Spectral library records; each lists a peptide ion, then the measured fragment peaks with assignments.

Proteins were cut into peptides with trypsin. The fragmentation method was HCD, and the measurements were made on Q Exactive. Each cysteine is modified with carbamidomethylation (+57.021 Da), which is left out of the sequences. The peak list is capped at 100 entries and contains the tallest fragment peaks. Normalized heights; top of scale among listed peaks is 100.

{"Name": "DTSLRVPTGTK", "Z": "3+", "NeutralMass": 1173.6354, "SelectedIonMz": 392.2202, "mzs": [183.11, 185.09, 185.17, 189.09, 197.13, 199.07, 199.11, 201.11, 201.12, 207.11, 215.14, 217.08, 218.15, 223.16, 226.12, 226.15, 229.12, 230.15, 234.12, 240.13, 243.14, 248.16, 251.15, 252.15, 253.17, 257.20, 258.14, 260.20, 262.14, 272.17, 275.21, 280.17, 280.62, 286.10, 287.17, 305.18, 315.20, 316.61, 329.15, 340.20, 349.17, 349.19, 349.53, 357.22, 359.53, 368.87, 372.18, 372.22, 373.23, 379.73, 403.30, 406.23, 416.22, 428.31, 430.20, 436.21, 436.26, 436.78, 440.26, 446.24, 456.29, 458.19, 467.27, 468.26, 470.79, 479.79, 485.27, 487.28, 496.25, 503.28, 530.31, 532.35, 535.30, 544.30, 549.29, 555.29, 556.28, 567.34, 573.30, 595.32, 602.35, 624.39, 626.40, 636.31, 654.39, 661.39, 667.39, 683.42, 711.42, 740.44, 741.43, 768.45, 784.47, 790.43, 794.45, 804.46, 812.46, 830.48, 903.51, 990.55], "intensities": [11.8, 12.3, 16.2, 75.0, 8.4, 16.8, 9.4, 5.8, 100.0, 17.2, 14.1, 17.9, 9.3, 19.4, 21.3, 8.7, 5.7, 9.8, 29.6, 17.6, 5.7, 24.5, 53.0, 7.6, 9.1, 10.2, 6.5, 8.2, 11.9, 6.0, 14.2, 6.2, 21.4, 5.5, 6.6, 25.5, 9.1, 10.4, 25.9, 9.9, 9.0, 9.6, 16.0, 42.4, 6.1, 5.6, 5.5, 27.1, 31.1, 11.3, 8.9, 20.8, 10.7, 15.2, 12.2, 24.3, 22.3, 9.8, 7.1, 5.7, 20.6, 18.2, 6.2, 13.5, 16.1, 65.1, 11.4, 6.4, 11.0, 27.7, 8.0, 5.8, 8.4, 10.5, 14.5, 7.3, 6.0, 6.0, 16.2, 7.1, 9.0, 5.8, 10.9, 21.0, 11.1, 11.6, 6.9, 15.0, 33.5, 6.1, 8.9, 16.6, 32.5, 13.5, 7.1, 7.0, 18.0, 6.9, 7.8, 17.4], "label": ["", "", "", "a2", "", "b2-18", "", "", "", "", "", "b2", "", "", "", "", "", "y2-18", "", "", "", "y2", "", "y5^2", "", "", "", "", "", "", "", "", "", "b3-18", "y3-18", "y3", "", "", "", "", "", "", "", "internal SLR", "", "", "", "", "", "y7^2", "", "y4", "", "", "", "", "", "", "", "", "internal SLRV", "", "", "", "y9-18^2", "y9^2", "y5-18", "", "", "y5", "y10^2", "", "", "", "", "b5-18", "b5-17", "", "b5", "", "y6", "", "", "", "", "", "", "", "", "y7-18", "y7-17", "", "", "", "", "", "", "", "", ""]}
Assignment confidence: 99%

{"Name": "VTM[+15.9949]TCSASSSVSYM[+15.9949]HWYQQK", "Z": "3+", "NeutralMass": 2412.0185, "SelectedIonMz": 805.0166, "mzs": [183.11, 185.09, 201.12, 214.05, 220.07, 221.09, 226.08, 228.10, 230.06, 231.08, 239.11, 239.15, 240.10, 240.13, 244.09, 249.09, 257.16, 258.11, 258.14, 259.07, 262.09, 266.15, 275.17, 301.09, 319.11, 324.15, 330.15, 331.11, 332.13, 337.15, 349.12, 350.14, 354.18, 355.16, 369.18, 383.16, 384.15, 385.22, 386.20, 402.15, 403.23, 409.12, 445.22, 535.20, 549.27, 566.29, 592.25, 611.79, 615.27, 629.29, 634.24, 643.79, 657.28, 693.30, 698.30, 721.28, 735.34, 736.84, 743.32, 752.37, 780.36, 791.87, 792.37, 820.34, 823.87, 824.37, 871.41, 877.36, 884.34, 889.43, 902.90, 903.41, 948.40, 951.42, 972.47, 982.41, 989.43, 994.41, 1012.40, 1036.46, 1053.44, 1076.46, 1096.46, 1135.53, 1140.46, 1199.53, 1205.54, 1209.53, 1222.56, 1286.56, 1321.62, 1385.64, 1408.68, 1472.64, 1495.71, 1496.68, 1559.68, 1582.71, 1646.71, 1653.80], "intensities": [18.3, 24.0, 35.3, 35.4, 16.3, 26.5, 18.7, 18.8, 13.7, 32.5, 11.9, 12.2, 21.7, 16.5, 29.8, 79.1, 39.3, 16.7, 59.8, 17.7, 33.9, 21.8, 43.6, 27.9, 22.7, 17.8, 19.7, 19.2, 19.0, 17.5, 18.2, 22.8, 12.2, 15.1, 14.8, 13.5, 17.2, 46.8, 59.8, 18.6, 29.0, 17.4, 12.4, 13.0, 14.0, 100.0, 15.8, 14.9, 14.7, 13.2, 12.4, 16.6, 21.7, 30.5, 13.0, 25.1, 13.3, 14.0, 17.1, 91.3, 15.0, 17.1, 20.0, 18.8, 15.6, 20.9, 24.4, 28.6, 20.1, 85.4, 13.0, 16.2, 11.9, 22.7, 45.3, 14.6, 15.5, 12.5, 16.4, 32.5, 14.1, 12.2, 20.3, 31.9, 11.9, 25.2, 22.7, 14.1, 84.9, 73.2, 23.8, 13.1, 24.7, 15.3, 26.5, 19.3, 17.1, 23.1, 15.1, 11.7], "label": ["b2-18", "", "b2", "", "", "", "", "", "", "", "", "", "", "", "", "", "y2-18", "", "y2-17", "", "", "", "y2", "", "internal CSA", "", "b3-18", "internal TCS-18", "internal TM[+15.9949]T-18", "", "internal TCS", "internal TM[+15.9949]T", "", "", "", "", "", "y3-18", "y3-17", "", "y3", "internal M[+15.9949]TC", "y6^2", "internal SYM[+15.9949]H", "y4-17", "y4", "", "y9-64^2", "internal HWYQ", "", "internal YM[+15.9949]HW", "y9^2", "", "", "", "", "y5-17", "y11^2", "", "y5", "y12^2", "y13-64^2", "y13-64^2 13C", "", "y13^2", "y13^2 13C", "", "", "", "y6", "y15^2", "y15^2 13C", "", "", "y7-64", "", "", "", "", "y7", "", "", "", "y8-64", "", "y8", "", "", "y9-64", "y9", "", "y10", "", "y11", "", "", "y12", "", "y13", ""]}
Assignment confidence: 99%

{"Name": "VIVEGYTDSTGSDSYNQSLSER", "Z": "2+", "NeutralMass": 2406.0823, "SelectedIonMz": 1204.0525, "mzs": [185.17, 187.07, 193.10, 201.12, 213.16, 217.08, 221.09, 229.12, 259.14, 267.21, 282.14, 286.14, 287.14, 303.21, 304.13, 304.16, 312.23, 320.16, 322.14, 331.20, 332.12, 350.14, 353.22, 381.21, 385.21, 391.19, 399.22, 403.20, 415.16, 421.21, 431.19, 433.17, 441.27, 449.20, 498.30, 504.28, 512.25, 516.28, 517.28, 532.24, 544.28, 548.20, 548.28, 562.29, 566.21, 591.31, 702.35, 719.37, 720.36, 728.32, 770.38, 788.39, 798.42, 806.92, 807.42, 816.38, 825.45, 826.45, 833.41, 859.42, 996.48, 997.47, 1065.49, 1066.49, 1069.56, 1070.58, 1083.51, 1149.51, 1181.52, 1198.53, 1285.58, 1286.55, 1287.58, 1324.58, 1325.56, 1342.59, 1426.61, 1443.64, 1495.65, 1513.64, 1530.67, 1628.68, 1645.70, 1647.67, 1702.72, 1728.72, 1729.72, 1746.76, 1793.82, 1794.83, 1892.79, 1909.79, 1910.81, 1948.82, 1949.79, 1966.85, 2078.84, 2095.85, 2096.88, 2195.89], "intensities": [82.9, 7.1, 9.7, 15.4, 100.0, 9.1, 8.1, 28.1, 9.4, 7.2, 9.2, 47.6, 7.1, 7.6, 11.0, 8.3, 21.9, 7.4, 11.5, 10.2, 8.7, 13.3, 12.3, 14.0, 6.4, 50.5, 10.1, 7.1, 9.0, 18.0, 7.3, 8.8, 6.4, 13.9, 10.8, 14.9, 7.1, 9.9, 7.3, 8.9, 17.8, 8.3, 8.2, 9.7, 6.5, 49.3, 12.4, 22.4, 7.7, 7.0, 12.3, 22.4, 9.6, 12.8, 24.2, 10.6, 11.3, 11.8, 43.3, 9.1, 21.8, 9.1, 6.9, 7.4, 13.5, 17.0, 98.4, 13.8, 6.9, 22.9, 26.3, 22.3, 6.4, 6.4, 12.2, 78.2, 11.4, 48.8, 9.0, 13.4, 80.2, 9.2, 46.5, 15.3, 6.4, 9.8, 12.4, 57.6, 25.0, 51.0, 6.6, 10.5, 16.1, 8.3, 8.3, 33.3, 11.8, 8.8, 16.0, 9.5], "label": ["a2", "internal EG", "internal GY-28", "internal SL", "b2", "internal TD", "internal GY", "internal VE", "", "", "", "internal VEG", "y2-17", "", "internal GYT-18", "y2", "b3", "", "internal GYT", "", "internal EGY-18", "internal EGY", "", "", "", "y3", "internal IVEG", "", "", "", "", "", "b4", "internal VEGY", "b5", "y4", "", "", "", "", "", "", "", "", "", "y5", "y6-17", "y6", "", "", "", "", "", "", "", "y7-17", "", "", "y7", "b8-18", "y8", "", "", "", "", "", "y9", "", "y10-17", "y10", "y11", "", "", "b13", "y12-17", "y12", "y13-17", "y13", "", "y14-17", "y14", "y15-17", "y15", "", "", "y16-18", "y16-17", "y16", "", "", "y17-17", "y17", "y17 13C", "y18-18", "y18-17", "", "y19-17", "y19", "", ""]}
Assignment confidence: 99%

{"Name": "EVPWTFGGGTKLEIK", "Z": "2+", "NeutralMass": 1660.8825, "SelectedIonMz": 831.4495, "mzs": [183.11, 183.15, 185.13, 187.14, 195.11, 197.13, 199.11, 201.12, 211.14, 215.14, 216.10, 217.08, 221.13, 226.12, 227.10, 227.17, 228.13, 229.12, 230.15, 234.14, 235.12, 243.11, 243.13, 255.15, 256.15, 260.20, 268.13, 271.11, 272.17, 284.14, 288.14, 298.21, 308.16, 314.15, 326.17, 341.16, 367.18, 371.23, 383.21, 385.19, 397.22, 401.22, 402.17, 423.23, 446.29, 484.31, 496.29, 502.32, 503.22, 512.25, 514.31, 530.27, 532.25, 586.32, 603.33, 630.42, 633.37, 643.35, 649.33, 661.37, 669.37, 699.40, 708.39, 716.41, 717.40, 717.89, 744.40, 755.38, 756.43, 762.42, 764.32, 786.37, 790.41, 803.39, 820.42, 845.51, 873.44, 877.42, 891.46, 902.53, 903.51, 918.48, 932.46, 995.41, 1004.54, 1022.53, 1023.53, 1027.54, 1031.58, 1049.60, 1072.53, 1132.64, 1150.65, 1156.60, 1174.60, 1229.51, 1287.66, 1336.74, 1433.77, 1491.75], "intensities": [14.7, 11.5, 6.6, 5.8, 6.3, 6.7, 5.1, 45.5, 7.2, 7.0, 6.2, 6.1, 10.2, 5.8, 5.2, 5.8, 5.7, 12.4, 6.1, 6.4, 8.7, 5.2, 5.9, 7.2, 77.4, 22.6, 10.6, 5.2, 6.9, 100.0, 8.1, 8.5, 5.1, 5.9, 13.1, 8.1, 25.3, 7.8, 5.2, 36.4, 8.6, 5.9, 6.1, 11.1, 7.1, 6.9, 6.9, 15.8, 6.0, 5.9, 10.2, 5.3, 5.8, 7.0, 8.7, 9.7, 5.1, 25.2, 5.4, 10.9, 5.3, 10.3, 5.5, 15.9, 14.4, 11.7, 11.5, 7.8, 15.9, 16.3, 5.4, 5.2, 17.8, 6.6, 5.8, 13.8, 6.0, 6.7, 21.8, 61.6, 23.8, 6.7, 7.5, 9.1, 12.8, 7.3, 8.9, 6.9, 6.2, 60.6, 6.4, 6.0, 85.8, 6.8, 14.1, 20.4, 6.9, 17.3, 15.2, 6.4], "label": ["", "", "", "", "", "", "", "a2", "", "", "internal GGT", "", "", "", "", "", "", "b2", "", "", "", "", "", "", "", "y2", "", "", "", "", "", "", "b3-18", "", "b3", "", "internal PWT-18", "y3-18", "internal VPW", "internal PWT", "", "", "", "", "", "y4-18", "", "y4", "", "b4", "", "", "", "", "", "y5", "", "", "", "", "", "", "y13-18^2", "", "y13^2", "", "", "", "", "", "", "", "", "", "", "y8", "", "", "", "y9", "", "", "", "", "", "", "", "", "y10-18", "y10", "", "y11-18", "y11", "", "", "", "", "y12", "y13", ""]}
Assignment confidence: 99%